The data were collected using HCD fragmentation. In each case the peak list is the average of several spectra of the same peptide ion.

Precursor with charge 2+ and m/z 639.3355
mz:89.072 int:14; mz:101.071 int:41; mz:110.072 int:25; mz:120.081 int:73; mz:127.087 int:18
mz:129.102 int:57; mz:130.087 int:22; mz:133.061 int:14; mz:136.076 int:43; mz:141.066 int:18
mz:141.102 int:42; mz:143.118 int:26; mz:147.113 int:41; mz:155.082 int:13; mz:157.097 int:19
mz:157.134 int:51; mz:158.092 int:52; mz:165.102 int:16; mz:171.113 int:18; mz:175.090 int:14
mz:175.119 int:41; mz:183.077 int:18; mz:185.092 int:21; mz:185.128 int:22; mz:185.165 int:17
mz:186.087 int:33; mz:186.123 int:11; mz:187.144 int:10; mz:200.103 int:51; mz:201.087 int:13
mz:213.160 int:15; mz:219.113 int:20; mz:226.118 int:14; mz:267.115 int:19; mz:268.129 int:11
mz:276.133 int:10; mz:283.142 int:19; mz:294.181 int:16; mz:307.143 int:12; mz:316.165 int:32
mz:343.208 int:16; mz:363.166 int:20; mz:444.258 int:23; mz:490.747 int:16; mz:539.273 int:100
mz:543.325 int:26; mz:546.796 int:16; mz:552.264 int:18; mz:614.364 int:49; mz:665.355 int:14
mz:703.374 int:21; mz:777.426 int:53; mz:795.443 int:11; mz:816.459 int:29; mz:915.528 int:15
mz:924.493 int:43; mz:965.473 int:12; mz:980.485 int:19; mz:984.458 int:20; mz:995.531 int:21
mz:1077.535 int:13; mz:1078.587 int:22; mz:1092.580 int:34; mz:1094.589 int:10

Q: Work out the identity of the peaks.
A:
120.081: imm(F)
136.076: imm(Y)
158.092: a2
175.119: y1
186.087: b2
283.142: b3
316.165: internal-PAF
343.208: y3
444.258: y4
543.325: y5
546.796: y10^2
614.364: y6
777.426: y7
924.493: y8
995.531: y9
1092.580: y10

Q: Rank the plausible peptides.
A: NAPAFYAVTPAR
Conf.: 99%